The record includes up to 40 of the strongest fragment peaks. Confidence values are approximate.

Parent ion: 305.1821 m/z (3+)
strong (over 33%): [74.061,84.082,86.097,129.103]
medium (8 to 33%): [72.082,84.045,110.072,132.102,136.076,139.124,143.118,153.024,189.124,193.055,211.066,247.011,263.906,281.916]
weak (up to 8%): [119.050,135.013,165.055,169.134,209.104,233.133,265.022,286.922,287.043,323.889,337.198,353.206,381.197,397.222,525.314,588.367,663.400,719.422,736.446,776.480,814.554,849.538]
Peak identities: {"y1 +L": 132.102, "y2 +G": 189.124, "y4 +AH": 397.222, "y5 +K": 525.314, "a2": 233.133, "int(KAH)": 337.198, "immonium K-NH3": 84.082, "immonium L/I": 86.097, "immonium H": 110.072}
Plausible peptides: {"M(ox)LKKAHGL": 0.99}
Monoisotopic mass: 912.5215 Da
Explained intensity: 40%
Protein: Nuclear mitotic apparatus protein 1 (NUMA1, Q14980)
Protein positions: 1439-1446
Organism: Homo sapiens
Residues the ladder does not order: M1-K3, A5-H6

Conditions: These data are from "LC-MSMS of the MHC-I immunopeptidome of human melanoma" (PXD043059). The sample is from Homo sapiens. Undigested sample; no protease applied. MS/MS acquired on orbitrap.